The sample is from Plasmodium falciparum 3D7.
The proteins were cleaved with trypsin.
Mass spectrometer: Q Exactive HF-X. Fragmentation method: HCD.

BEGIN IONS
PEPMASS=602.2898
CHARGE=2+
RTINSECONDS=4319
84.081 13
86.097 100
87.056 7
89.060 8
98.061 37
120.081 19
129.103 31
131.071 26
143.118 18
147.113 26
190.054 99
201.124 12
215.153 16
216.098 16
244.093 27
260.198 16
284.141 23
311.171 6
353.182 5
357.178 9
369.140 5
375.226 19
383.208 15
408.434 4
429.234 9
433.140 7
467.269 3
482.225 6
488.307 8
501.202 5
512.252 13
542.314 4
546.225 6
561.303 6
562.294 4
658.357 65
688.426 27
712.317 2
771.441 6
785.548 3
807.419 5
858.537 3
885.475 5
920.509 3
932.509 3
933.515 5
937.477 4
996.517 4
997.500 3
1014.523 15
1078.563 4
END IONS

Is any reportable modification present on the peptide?
Yes. To be listed: acetylation on the N-terminus and oxidation on M1.

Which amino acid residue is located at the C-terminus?
That is lysine (K).

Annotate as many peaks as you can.
147.113 -> y1 +K | 375.226 -> y3 +VE | 561.303 -> y4 +W | 658.357 -> y5 +P | 771.441 -> y6 +I | 885.475 -> y7 +N | 1014.523 -> y8 +E | 190.054 -> b1 +(+42.01)-M(+15.99) | 433.140 -> b3 +EN | 546.225 -> b4 +I | 129.103 -> y1-18 | 996.517 -> y8-18 | 997.500 -> y8-17 | 369.140 -> b3-64 | 482.225 -> b4-64 | 216.098 -> internal EN-28 | 244.093 -> internal EN | 284.141 -> internal PW | 357.178 -> internal ENI | 383.208 -> internal PWV | 512.252 -> internal PWVE | 84.081 -> immonium K-17 | 86.097 -> immonium L/I | 87.056 -> immonium N

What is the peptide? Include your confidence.
(+42.01)-M(+15.99)ENIPWVEK
How sure: 0.99

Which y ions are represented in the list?
y1, y3, y4, y5, y6, y7 and y8.

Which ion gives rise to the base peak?
The identity of the m/z 86.097 peak is immonium L/I: the immonium ion of leucine or isoleucine.

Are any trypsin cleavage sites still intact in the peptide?
Missed cleavages: none.